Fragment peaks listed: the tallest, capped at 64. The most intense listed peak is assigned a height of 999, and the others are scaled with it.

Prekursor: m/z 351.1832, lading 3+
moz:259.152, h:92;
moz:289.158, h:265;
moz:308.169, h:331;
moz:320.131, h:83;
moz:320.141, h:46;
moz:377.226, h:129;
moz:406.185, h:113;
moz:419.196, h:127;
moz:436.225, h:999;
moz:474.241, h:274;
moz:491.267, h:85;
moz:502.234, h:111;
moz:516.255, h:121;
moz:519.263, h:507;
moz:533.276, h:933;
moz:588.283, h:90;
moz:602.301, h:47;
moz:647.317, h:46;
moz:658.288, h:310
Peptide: LHGPNPFNR (confident, 99%)
Modified residues: none
Chemical formula: C47H70N16O12
Theoretical neutral mass: 1050.5359 Da
Error: -7.7 ppm
Explained intensity: 75%
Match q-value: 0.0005
Protein match: Laccase BP76 (A0A0S3AND7)
Residues: 442-450
Precursor neutral mass: 1050.528 Da
Stretches of unproven order: L1-G3, N8-R9
Fragment ions: 436.225 [y3], 533.276 [y4], 519.263 [b5], 308.169 [b3], 289.158 [y2], 419.196 [y3-NH3], 516.255 [y4-NH3], 502.234 [b5-NH3], 491.267 [a5], 647.317 [y5]

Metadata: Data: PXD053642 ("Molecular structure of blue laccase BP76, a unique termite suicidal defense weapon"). Derived from Neocapritermes taracua. Recorded for this sample: material: purified blue laccase BP76 protein; extract: LysC and trypsin digest. enzyme=trypsin. Which instrument? timsTOF SCP.